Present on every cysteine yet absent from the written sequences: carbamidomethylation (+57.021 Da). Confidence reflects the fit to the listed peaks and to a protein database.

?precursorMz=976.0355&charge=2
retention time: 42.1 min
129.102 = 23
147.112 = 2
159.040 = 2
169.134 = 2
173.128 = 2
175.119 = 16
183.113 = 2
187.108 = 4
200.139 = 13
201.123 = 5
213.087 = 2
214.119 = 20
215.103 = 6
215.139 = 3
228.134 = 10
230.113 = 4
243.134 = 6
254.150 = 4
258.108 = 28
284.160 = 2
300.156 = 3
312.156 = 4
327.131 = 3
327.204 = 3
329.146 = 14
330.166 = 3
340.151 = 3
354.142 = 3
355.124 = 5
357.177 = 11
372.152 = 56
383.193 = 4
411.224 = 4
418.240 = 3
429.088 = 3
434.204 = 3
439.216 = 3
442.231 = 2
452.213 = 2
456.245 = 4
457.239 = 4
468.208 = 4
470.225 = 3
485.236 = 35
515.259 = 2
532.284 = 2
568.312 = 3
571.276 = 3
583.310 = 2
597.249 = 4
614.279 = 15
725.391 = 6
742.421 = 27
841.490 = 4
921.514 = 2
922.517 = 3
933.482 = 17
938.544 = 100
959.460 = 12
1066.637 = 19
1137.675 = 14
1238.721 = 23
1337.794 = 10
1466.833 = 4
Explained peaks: b1 = 159.04, VT-CO internal = 173.13, y1 = 175.12, VT-H2O internal = 183.11, AK internal = 200.14, VT internal = 201.12, VN internal = 214.12, LE-CO internal = 215.14, NL internal = 228.13, a2 = 230.11, LE internal = 243.13, b2 = 258.11, EVT-H2O internal = 312.16, VNL internal = 327.20, EVT internal = 330.17, b3-H2O = 354.14, b3-NH3 = 355.12, NLE internal = 357.18, b3 = 372.15, y4 = 418.24, VNLE internal = 456.25, a4 = 457.24, b4-NH3 = 468.21, b4 = 485.24, y5-NH3 = 515.26, y5 = 532.28, PLNSGV internal = 568.31, b5-NH3 = 597.25, b5 = 614.28, y7-NH3 = 725.39, y7 = 742.42, y8 = 841.49, y9-NH3 = 921.51, y9-NH3 iso1 = 922.52, y9 = 938.54, y10 = 1066.64, y11 = 1137.68, y12 = 1238.72, y13 = 1337.79, y14 = 1466.83
Rank 1: [Carbamyl]-DVNLEVTAKPVPLNSGVR (0.99)
Calculated monoisotopic mass: 1950.0534 Da; Error: +1.5 ppm; Bond coverage: 14 of 17; From protein: N-myc-interactor (NMI, Q13287); Protein positions: 130-147; Measured neutral mass: 1950.056 Da

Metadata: Sample origin: Homo sapiens. Sample conditions: clinical group: histologically normal; time: adult; material: CD4+ T cells; extract: basic reversed-phase peptide fractionation; method: basic reversed-phase fractionation, LTQ Orbitrap Velos; fraction: 08. Digestion of the proteins employed trypsin. Peptides were fragmented with HCD.